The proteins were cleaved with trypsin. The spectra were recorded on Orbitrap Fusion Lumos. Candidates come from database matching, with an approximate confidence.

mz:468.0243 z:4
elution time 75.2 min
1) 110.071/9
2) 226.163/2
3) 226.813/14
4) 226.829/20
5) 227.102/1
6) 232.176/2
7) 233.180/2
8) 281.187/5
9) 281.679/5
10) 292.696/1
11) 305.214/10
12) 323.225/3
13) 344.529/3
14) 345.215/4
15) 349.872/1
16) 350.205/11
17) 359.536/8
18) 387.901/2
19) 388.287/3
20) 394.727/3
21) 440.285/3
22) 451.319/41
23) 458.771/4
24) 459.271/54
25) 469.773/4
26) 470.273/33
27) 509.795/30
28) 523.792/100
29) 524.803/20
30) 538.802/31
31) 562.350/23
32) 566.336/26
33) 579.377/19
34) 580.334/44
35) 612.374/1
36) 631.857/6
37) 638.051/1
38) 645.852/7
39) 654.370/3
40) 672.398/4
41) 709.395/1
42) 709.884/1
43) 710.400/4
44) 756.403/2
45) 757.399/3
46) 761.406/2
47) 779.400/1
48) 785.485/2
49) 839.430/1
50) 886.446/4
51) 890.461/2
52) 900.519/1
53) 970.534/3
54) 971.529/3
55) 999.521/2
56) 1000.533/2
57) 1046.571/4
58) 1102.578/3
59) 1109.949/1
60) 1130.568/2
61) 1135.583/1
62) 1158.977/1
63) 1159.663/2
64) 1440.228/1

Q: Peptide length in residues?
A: 10 residues.

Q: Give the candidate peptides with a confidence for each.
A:
* [+304.2071]-LDRIDELMQK[+304.2071] (high, 99%)

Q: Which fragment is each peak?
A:
226.163  y1++
281.679  y2-NH3++
305.214  cleaved tag
345.215  b3++
451.319  y1+
459.271  b5++
523.792  b6++
562.350  y2-NH3+
579.377  y2+
580.334  b7++
645.852  b8++
672.398  b3-NH3+
709.884  b9++
785.485  b4-NH3+
1046.571  b6+
1159.663  b7+

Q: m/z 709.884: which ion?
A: Ion: b9++. m/z: 709.884. Corresponds to the first 9 residues (LDRIDELMQ), charge 2+.